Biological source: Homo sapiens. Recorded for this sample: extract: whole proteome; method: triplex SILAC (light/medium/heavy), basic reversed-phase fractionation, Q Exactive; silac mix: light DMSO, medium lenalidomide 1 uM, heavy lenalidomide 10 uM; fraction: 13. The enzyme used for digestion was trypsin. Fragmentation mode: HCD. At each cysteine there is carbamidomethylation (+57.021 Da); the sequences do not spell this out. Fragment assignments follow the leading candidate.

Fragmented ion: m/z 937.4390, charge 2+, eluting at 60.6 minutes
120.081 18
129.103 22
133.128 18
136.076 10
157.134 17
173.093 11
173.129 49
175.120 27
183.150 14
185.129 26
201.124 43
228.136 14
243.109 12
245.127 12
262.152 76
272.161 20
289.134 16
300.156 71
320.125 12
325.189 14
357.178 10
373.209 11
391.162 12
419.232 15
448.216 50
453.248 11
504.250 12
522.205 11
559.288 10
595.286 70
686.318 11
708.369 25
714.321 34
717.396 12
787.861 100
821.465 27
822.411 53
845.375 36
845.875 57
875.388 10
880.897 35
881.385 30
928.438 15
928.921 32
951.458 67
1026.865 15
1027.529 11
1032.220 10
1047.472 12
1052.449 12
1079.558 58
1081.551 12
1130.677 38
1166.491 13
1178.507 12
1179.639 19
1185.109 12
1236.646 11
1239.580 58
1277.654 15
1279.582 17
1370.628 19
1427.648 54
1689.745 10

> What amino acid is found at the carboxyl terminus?
Arginine, written R.

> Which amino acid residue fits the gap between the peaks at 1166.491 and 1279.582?
Measured gap 113.091 versus residue mass 113.084: a match to leucine or isoleucine (L/I).

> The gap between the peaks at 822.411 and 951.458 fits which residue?
Observed difference: 129.047. Matching residue: glutamate (E). Residue mass: 129.043.

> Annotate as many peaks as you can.
175.120 is y1 | 262.152 is y2 | 448.216 is y4 | 595.286 is y5 | 708.369 is y6 | 822.411 is y7 | 951.458 is y8 | 1079.558 is y9 | 1239.580 is y10 | 1370.628 is y11 | 1427.648 is y12 | 714.321 is y12^2 | 787.861 is y13^2 | 1689.745 is y14 | 845.375 is y14^2 | 880.897 is y15^2 | 185.129 is b2 | 300.156 is b3 | 504.250 is b5 | 1052.449 is b9 | 1166.491 is b10 | 1279.582 is b11 | 245.127 is y2-NH3 | 157.134 is a2 | 272.161 is a3 | 928.438 is p-H2O^2 | 928.921 is p-NH3^2 | 228.136 is int(NI) | 289.134 is int(CK) | 320.125 is int(DFG) | 357.178 is int(ENI) | 391.162 is int(ADFG) | 120.081 is imm F | 845.875 is y14^2 M+1

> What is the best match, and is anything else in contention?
{"IADFGMCKENIFGESR": "99%"}

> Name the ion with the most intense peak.
At m/z 787.861: y13^2, corresponding to the last 13 residues (FGMCKENIFGESR), charge 2+.